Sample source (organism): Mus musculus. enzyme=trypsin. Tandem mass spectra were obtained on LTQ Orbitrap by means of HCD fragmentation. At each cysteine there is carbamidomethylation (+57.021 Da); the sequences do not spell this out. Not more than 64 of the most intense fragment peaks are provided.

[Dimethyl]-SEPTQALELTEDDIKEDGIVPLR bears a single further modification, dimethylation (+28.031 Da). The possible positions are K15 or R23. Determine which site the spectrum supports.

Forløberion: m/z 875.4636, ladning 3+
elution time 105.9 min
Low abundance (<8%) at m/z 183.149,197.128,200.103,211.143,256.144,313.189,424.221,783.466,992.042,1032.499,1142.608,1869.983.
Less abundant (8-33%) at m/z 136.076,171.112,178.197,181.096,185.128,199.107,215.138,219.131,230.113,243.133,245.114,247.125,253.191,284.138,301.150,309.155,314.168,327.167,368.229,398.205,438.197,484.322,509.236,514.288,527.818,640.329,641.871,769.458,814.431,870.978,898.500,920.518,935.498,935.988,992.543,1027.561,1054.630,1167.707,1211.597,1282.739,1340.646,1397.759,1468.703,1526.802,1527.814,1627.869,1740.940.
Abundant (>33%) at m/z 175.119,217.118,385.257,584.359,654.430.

The fragment evidence, y1 at 175.119, y3 at 385.257 and y6 at 654.430, agrees with K15 but not with R23. The location is K15: [Dimethyl]-SEPTQALELTEDDIK[Dimethyl]EDGIVPLR.

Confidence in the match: good, 90%
What each peak is: internal GI (171.112); y1 (175.119); internal PT-18 (181.096); internal PL-28 (183.149); internal AL (185.128); internal VP (197.128); internal PT (199.107); internal QA (200.103); internal PL (211.143); internal LT (215.138); a2 (217.118); internal TQ (230.113); internal LE (243.133); b2 (245.114); internal TQA (301.150); internal PTQ-18 (309.155); internal QAL (313.189); a3 (314.168); internal PTQ (327.167); y3-17 (368.229); y3 (385.257); internal PTQA (398.205); y4 (484.322); internal DIK[Dimethyl]E (514.288); y9(2+) (527.818); y10(2+) (584.359); internal PTQALE (640.329); y11(2+) (641.871); y6 (654.430); y7 (769.458); y14(2+) (814.431); y15(2+) (870.978); y8 (898.500); y16(2+) (935.498); y17(2+) (992.042); y17(2+) 13C (992.543); y18(2+) (1027.561); y9 (1054.630); y10 (1167.707); y11 (1282.739); y12 (1397.759); y13 (1526.802); y13 13C (1527.814); y14 (1627.869); y15 (1740.940); y16 (1869.983)